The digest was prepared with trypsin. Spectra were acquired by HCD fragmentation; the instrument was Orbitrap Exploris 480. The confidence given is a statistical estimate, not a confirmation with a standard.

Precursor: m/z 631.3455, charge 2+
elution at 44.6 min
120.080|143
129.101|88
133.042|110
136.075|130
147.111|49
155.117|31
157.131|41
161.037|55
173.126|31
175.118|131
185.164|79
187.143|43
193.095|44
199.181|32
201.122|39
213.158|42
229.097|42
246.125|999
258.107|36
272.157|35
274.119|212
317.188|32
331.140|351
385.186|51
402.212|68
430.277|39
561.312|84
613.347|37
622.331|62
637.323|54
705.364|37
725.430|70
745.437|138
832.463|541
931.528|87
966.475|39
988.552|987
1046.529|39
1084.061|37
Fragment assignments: {"a1": 133.042, "internal SL-CO": 173.126, "y1": 175.118, "internal SL": 201.122, "a2": 246.125, "internal SLA": 272.157, "b2": 274.119, "y3": 317.188, "b3": 331.140, "y4": 430.277, "y5": 561.312, "parent-H2O++": 622.331, "y7": 745.437, "y8": 832.463, "y9": 931.528, "y10": 988.552}
First choice: C(cam)IGVSLAMIAAR
Confidence: probable
Modified residues: carbamidomethylation on C1
Chemical formula: C53H96N16O15S2
Theoretical neutral mass: 1260.6682 Da
Error: +6.5 ppm
Share of listed intensity explained: 75%
Cleavages seen: 8 of 11
Order taken from the database: C1-I2, L6-A7